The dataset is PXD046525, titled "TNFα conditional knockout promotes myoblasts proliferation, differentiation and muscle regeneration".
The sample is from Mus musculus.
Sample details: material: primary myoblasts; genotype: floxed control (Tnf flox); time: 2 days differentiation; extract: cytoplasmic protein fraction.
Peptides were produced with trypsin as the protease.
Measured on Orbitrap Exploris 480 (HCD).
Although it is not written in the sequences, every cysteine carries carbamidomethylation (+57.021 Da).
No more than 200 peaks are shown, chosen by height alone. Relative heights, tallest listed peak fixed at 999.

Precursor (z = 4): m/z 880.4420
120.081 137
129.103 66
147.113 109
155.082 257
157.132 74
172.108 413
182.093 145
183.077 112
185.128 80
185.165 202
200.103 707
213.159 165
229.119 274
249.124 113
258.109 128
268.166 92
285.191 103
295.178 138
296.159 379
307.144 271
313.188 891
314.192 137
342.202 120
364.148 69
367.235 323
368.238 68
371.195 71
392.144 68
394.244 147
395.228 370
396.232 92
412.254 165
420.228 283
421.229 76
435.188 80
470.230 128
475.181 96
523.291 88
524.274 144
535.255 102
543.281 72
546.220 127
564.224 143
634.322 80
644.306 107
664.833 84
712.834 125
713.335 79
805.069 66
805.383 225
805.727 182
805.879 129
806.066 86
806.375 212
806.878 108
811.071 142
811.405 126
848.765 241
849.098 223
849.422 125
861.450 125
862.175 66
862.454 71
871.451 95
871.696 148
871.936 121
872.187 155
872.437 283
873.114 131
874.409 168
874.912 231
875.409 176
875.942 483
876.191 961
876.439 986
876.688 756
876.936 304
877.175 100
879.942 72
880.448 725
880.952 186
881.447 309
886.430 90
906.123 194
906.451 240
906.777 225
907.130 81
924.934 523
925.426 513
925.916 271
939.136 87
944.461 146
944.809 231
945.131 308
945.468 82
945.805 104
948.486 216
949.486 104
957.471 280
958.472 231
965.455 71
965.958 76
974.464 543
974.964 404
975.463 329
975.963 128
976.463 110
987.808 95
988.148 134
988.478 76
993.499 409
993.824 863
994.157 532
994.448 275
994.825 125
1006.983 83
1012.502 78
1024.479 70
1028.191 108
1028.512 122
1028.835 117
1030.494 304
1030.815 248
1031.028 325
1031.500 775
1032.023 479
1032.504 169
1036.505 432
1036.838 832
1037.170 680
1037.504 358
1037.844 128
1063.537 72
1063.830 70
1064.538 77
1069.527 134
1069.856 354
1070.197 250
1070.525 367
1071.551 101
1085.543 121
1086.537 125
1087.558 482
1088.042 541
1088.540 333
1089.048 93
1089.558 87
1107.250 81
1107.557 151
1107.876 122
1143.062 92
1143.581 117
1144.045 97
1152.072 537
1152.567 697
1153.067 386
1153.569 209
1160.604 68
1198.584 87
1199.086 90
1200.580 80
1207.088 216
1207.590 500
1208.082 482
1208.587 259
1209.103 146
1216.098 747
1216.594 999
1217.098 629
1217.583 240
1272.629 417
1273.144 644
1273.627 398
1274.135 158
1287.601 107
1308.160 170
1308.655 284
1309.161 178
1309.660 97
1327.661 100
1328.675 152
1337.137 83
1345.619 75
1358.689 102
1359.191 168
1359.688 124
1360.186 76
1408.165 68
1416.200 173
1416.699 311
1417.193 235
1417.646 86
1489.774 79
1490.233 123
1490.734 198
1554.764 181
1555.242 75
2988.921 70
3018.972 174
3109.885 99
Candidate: QALVEFDTAIQEILVTHWHSDHSGGIVDICK [firm]
Modified residues: only the fixed ones
Formula: C156H240N42O49S
Calculated mass: 3517.7300 Da
Matched intensity: 65%
Bonds covered: 25 of 30
Observed mass: 3517.739 Da
Order not shown by the fragments: Q1-A2, H17-W18, G24-I26
Explained peaks:
ion	m/z
y1	147.113
y2	307.144
y3	420.228
y4	535.255
y5	634.322
y8	861.450
y9	948.486
y10	1085.543
y10 2+	543.281
y11	1200.580
y12	1287.601
y12 2+	644.306
y13 2+	712.834
y15 2+	874.409
y16 2+	924.934
y17 2+	974.464
y19 2+	1087.558
y20 2+	1152.072
y21 2+	1216.098
y21 3+	811.071
y22 2+	1272.629
y22 3+	848.765
y23 2+	1308.160
y23 3+	872.437
y24 2+	1358.689
y24 3+	906.123
y25 2+	1416.200
y25 3+	944.461
y26 3+	993.499
y27 3+	1036.505
y28 3+	1069.527
b2	200.103
b3	313.188
b4	412.254
b29 3+	1071.551
y1-H2O	129.103
y17-H2O 2+	965.455
y20-H2O 2+	1143.062
y21-H2O 2+	1207.088
y21-NH3 2+	1207.590
b2-H2O	182.093
b2-NH3	183.077
b3-H2O	295.178
b3-NH3	296.159
b4-H2O	394.244
b4-NH3	395.228
b5-H2O	523.291
b5-NH3	524.274
b8-H2O	886.430
b9-H2O	957.471
b12-H2O	1327.661
a2	172.108
a3	285.191
parent-H2O 4+	875.942
parent-NH3 4+	876.191
parent 4+	880.448
int AL-CO	157.132
int AL	185.128
int LV-CO	185.165
int LV	213.159
int VE	229.119
int QE	258.109
int LVE	342.202
int FDT	364.148
int IQE	371.195
int EFD	392.144
int FDTA	435.188
imm(F)	120.081
b3 M+1	314.192
b4-NH3 M+1	396.232
y3 M+1	421.229
y13 2+ M+1	713.335
y21 3+ M+1	811.405
y22 3+ M+1	849.098
y8 M+1	862.454
y15 2+ M+1	874.912
y15 2+ M+2	875.409
parent-NH3 4+ M+1	876.439
parent-NH3 4+ M+2	876.688
parent-NH3 4+ M+3	876.936
y24 3+ M+1	906.451
y9 M+1	949.486
b9-H2O M+1	958.472
y17-H2O 2+ M+1	965.958
y17 2+ M+1	974.964
y17 2+ M+2	975.463
y17 2+ M+3	975.963
y27 3+ M+1	1036.838
y27 3+ M+2	1037.170
y27 3+ M+3	1037.504
y28 3+ M+1	1069.856
y28 3+ M+2	1070.197
y28 3+ M+3	1070.525
y10 M+1	1086.537
y20 2+ M+1	1152.567
y20 2+ M+2	1153.067
y20 2+ M+3	1153.569
y21-NH3 2+ M+1	1208.082
y21-NH3 2+ M+2	1208.587
y21 2+ M+1	1216.594
y21 2+ M+2	1217.098
y23 2+ M+1	1308.655
y23 2+ M+2	1309.161
y23 2+ M+3	1309.660
b12-H2O M+1	1328.675
y24 2+ M+1	1359.191
y24 2+ M+2	1359.688
y24 2+ M+3	1360.186
y25 2+ M+1	1416.699
y25 2+ M+2	1417.193